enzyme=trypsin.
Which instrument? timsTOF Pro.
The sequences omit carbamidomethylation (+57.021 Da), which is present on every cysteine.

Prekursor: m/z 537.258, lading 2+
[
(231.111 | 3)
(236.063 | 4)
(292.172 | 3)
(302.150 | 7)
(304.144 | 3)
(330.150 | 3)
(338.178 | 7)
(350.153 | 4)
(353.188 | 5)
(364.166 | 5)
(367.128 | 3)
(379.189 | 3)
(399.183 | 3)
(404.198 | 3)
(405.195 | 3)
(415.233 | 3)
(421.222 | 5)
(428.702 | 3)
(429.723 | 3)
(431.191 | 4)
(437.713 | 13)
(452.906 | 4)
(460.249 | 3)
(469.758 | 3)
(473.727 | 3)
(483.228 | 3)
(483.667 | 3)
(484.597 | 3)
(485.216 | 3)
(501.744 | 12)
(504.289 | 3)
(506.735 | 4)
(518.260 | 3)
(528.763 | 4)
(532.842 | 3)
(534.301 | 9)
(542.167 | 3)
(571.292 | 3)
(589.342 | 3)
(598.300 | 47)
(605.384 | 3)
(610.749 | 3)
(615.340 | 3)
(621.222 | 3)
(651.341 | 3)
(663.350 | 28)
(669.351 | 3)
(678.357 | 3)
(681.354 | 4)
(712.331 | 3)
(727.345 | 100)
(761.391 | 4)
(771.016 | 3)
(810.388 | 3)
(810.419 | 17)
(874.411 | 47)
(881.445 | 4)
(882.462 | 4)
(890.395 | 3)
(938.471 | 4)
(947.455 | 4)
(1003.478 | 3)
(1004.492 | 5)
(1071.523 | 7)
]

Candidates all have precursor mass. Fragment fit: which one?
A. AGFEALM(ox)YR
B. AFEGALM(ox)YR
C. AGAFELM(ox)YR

(C)
Count the b and y ions that match: 5 for A, 5 for B and 7 for C.

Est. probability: 99%
Peak identities: 338.178 is y(2), 485.216 is y(3), 598.300 is y(4), 727.345 is y(5), 874.411 is y(6), 437.713 is y(6)(2+), 501.744 is y(8)(2+), 421.222 is y(3)-CH4SO, 534.301 is y(4)-CH4SO, 428.702 is y(6)-H2O(2+), 881.445 is y(7)-CH4SO, 938.471 is y(8)-CH4SO, 571.292 is b(6)-H2O